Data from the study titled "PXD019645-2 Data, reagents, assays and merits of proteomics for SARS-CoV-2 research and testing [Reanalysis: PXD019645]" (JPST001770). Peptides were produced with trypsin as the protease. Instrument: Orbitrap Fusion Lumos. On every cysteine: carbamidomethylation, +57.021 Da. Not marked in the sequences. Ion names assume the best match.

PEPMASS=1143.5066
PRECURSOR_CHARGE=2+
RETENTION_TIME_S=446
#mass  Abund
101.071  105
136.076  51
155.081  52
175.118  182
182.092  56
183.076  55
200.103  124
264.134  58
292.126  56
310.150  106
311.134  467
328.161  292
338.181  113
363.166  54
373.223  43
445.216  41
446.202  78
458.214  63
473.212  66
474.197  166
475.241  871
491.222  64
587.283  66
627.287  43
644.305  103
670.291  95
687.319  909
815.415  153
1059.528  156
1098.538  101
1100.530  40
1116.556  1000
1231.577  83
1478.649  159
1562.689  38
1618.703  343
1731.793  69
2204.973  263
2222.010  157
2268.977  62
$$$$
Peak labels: 1116.556 (y9); 687.319 (y5); 475.241 (y3); 311.134 (b3-NH3); 1618.703 (y14-CH4SO); 328.161 (b3); 175.118 (y1); 474.197 (b4-NH3); 1478.649 (y12); 1059.528 (y8); 815.415 (y6); 200.103 (b2); 338.181 (y2); 310.150 (b3-H2O); 101.071 (a1); 644.305 (b6-NH3); 1098.538 (y9-H2O); 670.291 (y5-NH3); 1231.577 (y10); 1731.793 (y15-CH4SO); 587.283 (b5-NH3); 473.212 (b4-H2O); 491.222 (b4); 458.214 (y3-NH3); 264.134 (internal QY-CO); 182.092 (b2-H2O); 292.126 (internal QY); 183.076 (b2-NH3); 363.166 (internal AQY); 155.081 (internal GP); 136.076 (immonium Y); 373.223 (internal PFK)
Putative peptide: QAQYLGM[Oxidation]SCDGPFKPDHYR - almost certain, 99%
PTMs: oxidation on M7
Chemical formula: C99H144N28O31S2
Matched intensity: 90%
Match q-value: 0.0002
Stretches of unproven order: Q1-A2, L5-M7, S8-C9, P12-F13, P15-D16